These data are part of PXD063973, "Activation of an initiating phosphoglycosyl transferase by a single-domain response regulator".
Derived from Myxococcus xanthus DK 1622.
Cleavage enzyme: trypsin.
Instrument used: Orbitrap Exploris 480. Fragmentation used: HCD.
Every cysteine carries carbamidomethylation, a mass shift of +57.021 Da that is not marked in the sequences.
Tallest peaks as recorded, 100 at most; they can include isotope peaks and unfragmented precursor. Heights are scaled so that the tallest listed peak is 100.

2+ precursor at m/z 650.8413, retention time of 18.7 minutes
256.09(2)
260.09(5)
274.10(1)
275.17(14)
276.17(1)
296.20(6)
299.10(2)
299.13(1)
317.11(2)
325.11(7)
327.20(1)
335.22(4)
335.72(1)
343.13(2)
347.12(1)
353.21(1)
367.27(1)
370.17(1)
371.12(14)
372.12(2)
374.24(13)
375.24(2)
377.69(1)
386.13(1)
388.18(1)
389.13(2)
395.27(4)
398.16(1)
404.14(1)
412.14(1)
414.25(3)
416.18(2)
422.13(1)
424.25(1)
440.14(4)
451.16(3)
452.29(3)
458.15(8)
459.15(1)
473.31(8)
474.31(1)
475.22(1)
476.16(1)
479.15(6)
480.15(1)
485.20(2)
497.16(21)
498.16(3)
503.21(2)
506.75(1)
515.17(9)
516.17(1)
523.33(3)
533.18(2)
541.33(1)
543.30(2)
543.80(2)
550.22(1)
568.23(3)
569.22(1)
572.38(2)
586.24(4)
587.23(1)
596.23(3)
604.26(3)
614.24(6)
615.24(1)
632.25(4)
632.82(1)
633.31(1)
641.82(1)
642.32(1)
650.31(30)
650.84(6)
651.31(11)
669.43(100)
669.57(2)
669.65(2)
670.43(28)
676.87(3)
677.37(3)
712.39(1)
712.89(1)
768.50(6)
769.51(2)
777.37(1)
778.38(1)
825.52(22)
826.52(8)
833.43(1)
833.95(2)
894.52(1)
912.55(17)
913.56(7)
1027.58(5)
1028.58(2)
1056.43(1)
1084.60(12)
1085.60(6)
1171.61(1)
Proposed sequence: ESGDSGVPVVVGAK - 99%
Mods: none | Formula: C55H93N15O21 | Mass error: +0.8 ppm | Intensity explained: 67% | Residues whose order the peaks leave open: E1-S2, G12-K14
Marked peaks:
m/z 669.43: y7
m/z 670.43: y7 M+1
m/z 825.52: y9
m/z 912.55: y10
m/z 371.12: b4-H2O
m/z 275.17: y3
m/z 374.24: y4
m/z 1084.60: y12
m/z 515.17: b6-H2O
m/z 458.15: b5-H2O
m/z 826.52: y9 M+1
m/z 473.31: y5
m/z 913.56: y10 M+1
m/z 296.20: VPV internal
m/z 1085.60: y12 M+1
m/z 768.50: y8
m/z 650.84: prec++
m/z 614.24: b7-H2O
m/z 260.09: SGD internal
m/z 1027.58: y11
m/z 335.22: y7++
m/z 632.25: b7
m/z 395.27: VPVV internal
m/z 523.33: PVVVGA internal
m/z 604.26: a7
m/z 452.29: PVVVG internal
m/z 389.13: b4
m/z 1028.58: y11 M+1
m/z 375.24: y4 M+1
m/z 256.09: b3-H2O
m/z 372.12: b4-H2O M+1
m/z 317.11: GDSG internal
m/z 572.38: y6
m/z 347.12: SGDS internal
m/z 459.15: b5-H2O M+1
m/z 474.31: y5 M+1
m/z 276.17: y3 M+1
m/z 615.24: b7-H2O M+1
m/z 476.16: b5
m/z 274.10: b3